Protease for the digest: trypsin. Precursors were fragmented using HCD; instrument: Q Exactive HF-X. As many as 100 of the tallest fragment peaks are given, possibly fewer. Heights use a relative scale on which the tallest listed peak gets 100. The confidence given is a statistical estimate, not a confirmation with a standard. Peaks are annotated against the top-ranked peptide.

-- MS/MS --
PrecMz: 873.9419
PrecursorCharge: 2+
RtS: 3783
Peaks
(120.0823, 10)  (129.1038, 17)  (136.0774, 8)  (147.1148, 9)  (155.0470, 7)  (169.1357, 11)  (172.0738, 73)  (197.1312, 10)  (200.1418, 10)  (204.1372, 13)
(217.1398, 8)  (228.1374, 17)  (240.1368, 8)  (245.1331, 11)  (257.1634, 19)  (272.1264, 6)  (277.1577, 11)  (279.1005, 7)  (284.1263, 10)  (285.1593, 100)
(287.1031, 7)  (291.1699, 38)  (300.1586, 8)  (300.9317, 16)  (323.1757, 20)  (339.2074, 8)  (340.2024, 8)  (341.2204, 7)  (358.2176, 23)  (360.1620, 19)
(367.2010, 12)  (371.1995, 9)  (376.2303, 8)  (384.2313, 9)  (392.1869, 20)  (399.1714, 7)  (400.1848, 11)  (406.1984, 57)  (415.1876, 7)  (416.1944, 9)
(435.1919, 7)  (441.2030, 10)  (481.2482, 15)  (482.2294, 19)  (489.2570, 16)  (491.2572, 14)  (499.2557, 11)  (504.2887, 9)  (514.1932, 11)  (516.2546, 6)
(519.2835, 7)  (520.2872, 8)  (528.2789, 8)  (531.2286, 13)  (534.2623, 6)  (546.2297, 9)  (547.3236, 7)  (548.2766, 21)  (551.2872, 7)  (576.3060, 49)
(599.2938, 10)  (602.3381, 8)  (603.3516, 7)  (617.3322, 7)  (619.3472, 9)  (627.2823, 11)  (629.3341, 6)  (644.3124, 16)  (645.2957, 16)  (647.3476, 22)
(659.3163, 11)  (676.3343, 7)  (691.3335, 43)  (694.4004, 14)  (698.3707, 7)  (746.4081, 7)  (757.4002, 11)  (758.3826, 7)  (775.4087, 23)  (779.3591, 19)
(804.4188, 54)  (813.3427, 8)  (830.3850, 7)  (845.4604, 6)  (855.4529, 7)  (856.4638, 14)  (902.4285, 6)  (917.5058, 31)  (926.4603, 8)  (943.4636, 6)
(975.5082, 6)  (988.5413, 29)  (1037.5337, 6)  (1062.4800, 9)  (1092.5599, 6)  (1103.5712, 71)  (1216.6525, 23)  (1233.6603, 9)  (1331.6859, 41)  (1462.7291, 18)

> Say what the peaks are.
- 147.1148: y(1)
- 204.1372: y(2)
- 291.1699: y(3)
- 406.1984: y(4)
- 519.2835: y(5)
- 576.3060: y(6)
- 691.3335: y(7)
- 804.4188: y(8)
- 917.5058: y(9)
- 988.5413: y(10)
- 1103.5712: y(11)
- 1216.6525: y(12)
- 1331.6859: y(13)
- 1462.7291: y(14)
- 172.0738: b(2)
- 285.1593: b(3)
- 531.2286: b(5)
- 644.3124: b(6)
- 830.3850: b(8)
- 943.4636: b(9)
- 129.1038: y(1)-H2O
- 155.0470: b(2)-NH3
- 399.1714: b(4)-NH3
- 627.2823: b(6)-NH3
- 257.1634: a(3)
- 200.1418: internal NL-CO
- 217.1398: internal LM-CO
- 228.1374: internal NL
- 245.1331: internal LM
- 300.1586: internal IDA
- 360.1620: internal LMD
- 415.1876: internal DIDA

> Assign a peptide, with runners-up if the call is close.
GNLMDIDAIIDGLN[+0.9840]SGK - confident

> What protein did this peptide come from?
D-2-hydroxyacid dehydrogenase (KII88_01700, A0AB35FX83, Leuconostoc gelidum), residues 236 to 252 (other genes whose proteins hold it: 1).